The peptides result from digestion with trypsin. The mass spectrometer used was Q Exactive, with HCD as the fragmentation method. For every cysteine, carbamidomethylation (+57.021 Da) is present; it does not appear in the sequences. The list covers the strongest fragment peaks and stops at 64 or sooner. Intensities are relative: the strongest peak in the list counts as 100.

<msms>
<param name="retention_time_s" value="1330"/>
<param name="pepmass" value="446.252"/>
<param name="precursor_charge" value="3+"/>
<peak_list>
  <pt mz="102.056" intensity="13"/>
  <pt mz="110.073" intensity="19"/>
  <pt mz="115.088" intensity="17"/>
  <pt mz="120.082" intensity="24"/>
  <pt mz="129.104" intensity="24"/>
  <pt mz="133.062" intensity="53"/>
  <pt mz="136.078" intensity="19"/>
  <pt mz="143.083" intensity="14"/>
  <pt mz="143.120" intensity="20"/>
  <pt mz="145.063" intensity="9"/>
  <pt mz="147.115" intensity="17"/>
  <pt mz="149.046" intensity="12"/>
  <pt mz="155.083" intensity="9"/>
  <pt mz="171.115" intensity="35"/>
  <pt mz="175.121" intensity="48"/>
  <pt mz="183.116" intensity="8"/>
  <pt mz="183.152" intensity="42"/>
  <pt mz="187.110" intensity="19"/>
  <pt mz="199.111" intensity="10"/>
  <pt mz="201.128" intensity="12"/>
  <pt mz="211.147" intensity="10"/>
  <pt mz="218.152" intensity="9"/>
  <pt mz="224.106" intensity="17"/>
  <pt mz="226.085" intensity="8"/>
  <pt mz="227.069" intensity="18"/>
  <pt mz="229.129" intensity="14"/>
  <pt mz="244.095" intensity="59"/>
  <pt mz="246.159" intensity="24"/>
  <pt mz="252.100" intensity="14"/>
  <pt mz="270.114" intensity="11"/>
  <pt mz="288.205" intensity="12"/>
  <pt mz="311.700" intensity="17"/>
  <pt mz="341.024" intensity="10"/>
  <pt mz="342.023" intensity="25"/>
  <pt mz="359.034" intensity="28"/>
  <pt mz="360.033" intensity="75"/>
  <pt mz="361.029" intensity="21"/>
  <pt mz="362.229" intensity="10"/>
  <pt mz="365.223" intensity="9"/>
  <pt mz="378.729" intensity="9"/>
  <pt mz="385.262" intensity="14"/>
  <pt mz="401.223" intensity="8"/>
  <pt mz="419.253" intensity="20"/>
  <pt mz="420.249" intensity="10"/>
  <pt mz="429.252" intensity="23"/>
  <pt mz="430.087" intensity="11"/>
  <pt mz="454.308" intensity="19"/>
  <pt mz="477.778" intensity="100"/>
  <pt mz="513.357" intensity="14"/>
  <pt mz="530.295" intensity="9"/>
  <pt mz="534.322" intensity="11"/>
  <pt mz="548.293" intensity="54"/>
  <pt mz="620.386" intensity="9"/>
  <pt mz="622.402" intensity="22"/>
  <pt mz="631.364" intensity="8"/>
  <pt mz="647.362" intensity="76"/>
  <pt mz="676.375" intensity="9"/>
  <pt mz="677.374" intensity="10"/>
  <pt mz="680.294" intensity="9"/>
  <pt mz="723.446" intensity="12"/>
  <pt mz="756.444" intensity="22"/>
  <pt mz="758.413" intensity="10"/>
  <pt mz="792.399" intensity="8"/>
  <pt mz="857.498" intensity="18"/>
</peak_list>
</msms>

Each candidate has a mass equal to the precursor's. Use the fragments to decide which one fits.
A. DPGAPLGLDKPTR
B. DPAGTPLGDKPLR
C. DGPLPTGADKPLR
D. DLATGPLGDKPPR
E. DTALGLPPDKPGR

(C)

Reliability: secure, 99%
Fragment ions:
175.121 → y(1)
288.205 → y(2)
385.262 → y(3)
513.357 → y(4)
756.444 → y(7)
378.729 → y(7)²⁺
857.498 → y(8)
429.252 → y(8)²⁺
477.778 → y(9)²⁺
534.322 → y(10)²⁺
270.114 → b(3)
420.249 → y(8)-H2O²⁺
252.100 → b(3)-H2O
145.063 → a(2)
244.095 → int. GAD
365.223 → int. GPLP